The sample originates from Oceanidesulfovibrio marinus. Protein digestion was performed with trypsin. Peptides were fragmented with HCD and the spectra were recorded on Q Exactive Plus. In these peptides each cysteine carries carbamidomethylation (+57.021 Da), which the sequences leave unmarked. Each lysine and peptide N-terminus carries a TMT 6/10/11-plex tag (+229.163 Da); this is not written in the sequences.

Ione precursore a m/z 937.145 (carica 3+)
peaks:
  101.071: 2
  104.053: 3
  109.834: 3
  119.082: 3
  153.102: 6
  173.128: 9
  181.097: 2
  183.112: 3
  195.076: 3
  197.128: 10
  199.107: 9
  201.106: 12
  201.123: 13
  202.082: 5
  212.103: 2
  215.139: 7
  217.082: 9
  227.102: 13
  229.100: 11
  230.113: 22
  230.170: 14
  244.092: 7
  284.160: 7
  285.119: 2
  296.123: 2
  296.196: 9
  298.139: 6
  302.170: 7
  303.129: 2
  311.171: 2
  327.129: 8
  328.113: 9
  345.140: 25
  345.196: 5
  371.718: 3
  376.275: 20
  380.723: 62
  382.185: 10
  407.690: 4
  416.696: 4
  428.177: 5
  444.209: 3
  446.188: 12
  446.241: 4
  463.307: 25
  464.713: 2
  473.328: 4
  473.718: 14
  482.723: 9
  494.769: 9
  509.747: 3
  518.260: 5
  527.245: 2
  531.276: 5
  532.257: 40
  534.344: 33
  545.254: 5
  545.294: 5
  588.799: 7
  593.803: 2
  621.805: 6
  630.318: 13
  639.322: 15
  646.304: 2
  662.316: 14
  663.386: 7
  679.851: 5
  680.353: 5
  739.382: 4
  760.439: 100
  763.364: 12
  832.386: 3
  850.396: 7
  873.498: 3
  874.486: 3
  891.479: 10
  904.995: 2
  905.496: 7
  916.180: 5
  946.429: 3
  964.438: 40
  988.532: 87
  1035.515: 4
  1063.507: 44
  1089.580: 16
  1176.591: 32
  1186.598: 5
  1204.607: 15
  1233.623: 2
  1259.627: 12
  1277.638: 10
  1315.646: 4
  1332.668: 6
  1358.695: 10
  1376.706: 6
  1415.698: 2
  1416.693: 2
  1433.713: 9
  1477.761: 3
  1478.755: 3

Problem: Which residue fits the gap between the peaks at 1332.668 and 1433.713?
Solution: Gap 101.045: threonine (T), residue mass 101.048.

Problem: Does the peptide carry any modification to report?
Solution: No modification to report.

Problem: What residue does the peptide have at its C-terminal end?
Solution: Lysine (K)

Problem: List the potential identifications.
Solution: DWMTSNVITVTQDTPMPEASK (secure)

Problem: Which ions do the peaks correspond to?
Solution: y1 (376.275); y2 (463.307); y3 (534.344); y4 (663.386); y5 (760.439); y5++ (380.723); y6 (891.479); y6++ (446.241); y7 (988.532); y7++ (494.769); y8 (1089.580); y8++ (545.294); y9 (1204.607); y10 (1332.668); y11 (1433.713); b1 (345.196); b2 (531.276); b3 (662.316); b4 (763.364); b5 (850.396); b6 (964.438); b7 (1063.507); b8 (1176.591); b9 (1277.638); b10 (1376.706); b11 (1477.761); y5-H2O++ (371.718); y9-H2O (1186.598); y9-H2O++ (593.803); y10-NH3 (1315.646); y11-H2O (1415.698); y11-NH3 (1416.693); b5-H2O (832.386); b6-H2O (946.429); b9-H2O (1259.627); b10-H2O (1358.695); a7 (1035.515); internal TV-CO (173.128); internal TP-H2O (181.097); internal TV-H2O (183.112); internal IT-H2O (197.128); internal TP (199.107); internal PM-CO (201.106); internal TV (201.123); internal SN (202.082); internal TQ-H2O (212.103); internal IT (215.139); internal DT (217.082); internal PE (227.102); internal PM (229.100); internal TQ (230.113); internal QD (244.092); internal TVT-H2O (284.160); internal TSN-H2O (285.119); internal PEA (298.139); internal TVT (302.170); internal TSN (303.129); internal TQD-H2O (327.129); internal TQD (345.140); internal VTQD (444.209); internal TQDT (446.188); Imm-Q (101.071); Imm-M (104.053); whole tag (230.170); b11 isotope (1478.755)

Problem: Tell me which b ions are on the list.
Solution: b1, b2, b3, b4, b5, b6, b7, b8, b9, b10 and b11.

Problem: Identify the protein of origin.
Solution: CBS domain-containing protein (DQK91_10005, A0A6P1ZHV5), residues 5 to 25.

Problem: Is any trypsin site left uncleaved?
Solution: There are none.